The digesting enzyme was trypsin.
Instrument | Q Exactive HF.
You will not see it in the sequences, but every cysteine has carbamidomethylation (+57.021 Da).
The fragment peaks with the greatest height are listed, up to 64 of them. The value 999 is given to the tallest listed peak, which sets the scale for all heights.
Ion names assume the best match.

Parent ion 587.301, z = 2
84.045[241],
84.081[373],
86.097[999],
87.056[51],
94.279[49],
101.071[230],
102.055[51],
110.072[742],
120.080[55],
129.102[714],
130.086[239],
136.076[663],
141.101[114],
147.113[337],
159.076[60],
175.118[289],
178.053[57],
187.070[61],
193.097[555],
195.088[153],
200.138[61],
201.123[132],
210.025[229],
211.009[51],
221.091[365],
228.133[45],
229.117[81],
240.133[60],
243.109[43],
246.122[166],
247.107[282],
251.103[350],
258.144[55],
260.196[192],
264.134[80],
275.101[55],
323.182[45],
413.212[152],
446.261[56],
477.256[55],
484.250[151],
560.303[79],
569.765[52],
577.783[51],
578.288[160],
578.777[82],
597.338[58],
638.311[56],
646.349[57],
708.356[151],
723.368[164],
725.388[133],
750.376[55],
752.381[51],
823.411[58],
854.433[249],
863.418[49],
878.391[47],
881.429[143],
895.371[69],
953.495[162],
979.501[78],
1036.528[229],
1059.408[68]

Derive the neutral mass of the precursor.
1172.587 Da, the result of (m/z minus 1.00728) times 2.

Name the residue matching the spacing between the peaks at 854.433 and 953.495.
A gap of 99.062 fits valine (V), residue mass 99.068.

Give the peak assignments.
147.113	y1+ +K
413.212	y3+ +HE
484.250	y4+ +A
597.338	y5+ +L
725.388	y6+ +Q
854.433	y7+ +E
953.495	y8+ +V
477.256	y8++
221.091	b2+ +GY
129.102	y1-H2O+
130.086	y1-NH3+
258.144	y2-H2O+
708.356	y6-NH3+
193.097	a2+
578.288	precursor-H2O++
578.777	precursor-NH3++
201.123	internal VE-CO
229.117	internal VE
84.045	E-H2O immonium
84.081	K-NH3 immonium
86.097	L/I immonium
101.071	Q immonium
102.055	E immonium
110.072	H immonium
136.076	Y immonium

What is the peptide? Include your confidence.
- GYVEQLAHEK (0.99)

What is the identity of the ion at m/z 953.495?
That peak, m/z 953.495, is y8+: the last 8 residues (VEQLAHEK), charge 1+.

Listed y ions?
y1, y3, y4, y5, y6, y7 and y8.

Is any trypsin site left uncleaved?
There are none.